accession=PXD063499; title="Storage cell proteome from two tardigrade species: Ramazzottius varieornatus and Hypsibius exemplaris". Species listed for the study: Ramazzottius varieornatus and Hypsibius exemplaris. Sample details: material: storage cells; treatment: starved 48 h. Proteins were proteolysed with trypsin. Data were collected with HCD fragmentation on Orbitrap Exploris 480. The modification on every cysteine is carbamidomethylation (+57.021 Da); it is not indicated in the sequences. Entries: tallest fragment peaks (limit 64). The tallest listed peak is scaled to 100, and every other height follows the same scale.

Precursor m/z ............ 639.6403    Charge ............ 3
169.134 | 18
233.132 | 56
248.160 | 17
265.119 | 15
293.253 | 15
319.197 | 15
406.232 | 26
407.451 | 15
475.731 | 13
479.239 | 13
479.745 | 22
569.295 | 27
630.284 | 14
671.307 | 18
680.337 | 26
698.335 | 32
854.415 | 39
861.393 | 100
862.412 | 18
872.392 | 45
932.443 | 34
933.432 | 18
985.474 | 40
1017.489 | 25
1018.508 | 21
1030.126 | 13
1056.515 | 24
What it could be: {"ATDFHVSNLAYEYSATK": "99%"}
Elemental formula: C86H125N21O29
Calculated monoisotopic mass: 1915.8952 Da
Precursor mass error: +2.0 ppm
Bond coverage: 9 of 16
Source protein: NYN domain-containing protein (BV898_04457, A0A1W0X243)
Organism: Hypsibius exemplaris
Measured neutral mass: 1915.899 Da
Annotated peaks:
y2: 248.160
y3: 319.197
y4: 406.232
y5: 569.295
b6: 671.307
y6-H2O: 680.337
y6: 698.335
y7: 861.393
b8: 872.392
y8: 932.443
b9: 985.474
b10: 1056.515